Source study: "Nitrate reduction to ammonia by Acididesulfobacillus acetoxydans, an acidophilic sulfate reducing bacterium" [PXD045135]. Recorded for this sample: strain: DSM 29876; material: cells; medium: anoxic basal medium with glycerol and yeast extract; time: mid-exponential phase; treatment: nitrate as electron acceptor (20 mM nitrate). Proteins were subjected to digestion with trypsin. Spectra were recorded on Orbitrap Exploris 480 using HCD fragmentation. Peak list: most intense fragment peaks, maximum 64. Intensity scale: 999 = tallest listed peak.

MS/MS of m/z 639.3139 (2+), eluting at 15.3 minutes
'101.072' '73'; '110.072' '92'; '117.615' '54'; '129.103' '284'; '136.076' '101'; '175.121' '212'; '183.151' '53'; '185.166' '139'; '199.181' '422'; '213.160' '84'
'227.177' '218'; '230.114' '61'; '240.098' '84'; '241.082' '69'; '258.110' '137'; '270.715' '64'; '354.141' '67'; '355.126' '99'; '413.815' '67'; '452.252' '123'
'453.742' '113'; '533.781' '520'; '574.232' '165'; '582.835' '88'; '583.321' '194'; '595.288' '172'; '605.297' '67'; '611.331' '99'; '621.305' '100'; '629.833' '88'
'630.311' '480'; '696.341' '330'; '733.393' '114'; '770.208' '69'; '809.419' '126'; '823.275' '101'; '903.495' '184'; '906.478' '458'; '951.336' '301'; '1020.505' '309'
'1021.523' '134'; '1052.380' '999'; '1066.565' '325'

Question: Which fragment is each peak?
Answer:
175.121: y1
595.288: y4
696.341: y5
809.419: y6
906.478: y7
453.742: y7++
1020.505: y8
258.110: b2
240.098: b2-H2O
241.082: b2-NH3
354.141: b3-H2O
355.126: b3-NH3
101.072: a1
230.114: a2
630.311: prec-H2O++
136.076: imm(Y)

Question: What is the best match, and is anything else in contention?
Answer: QENPLTYEQR
Probability correct: 99%
Not ruled out: -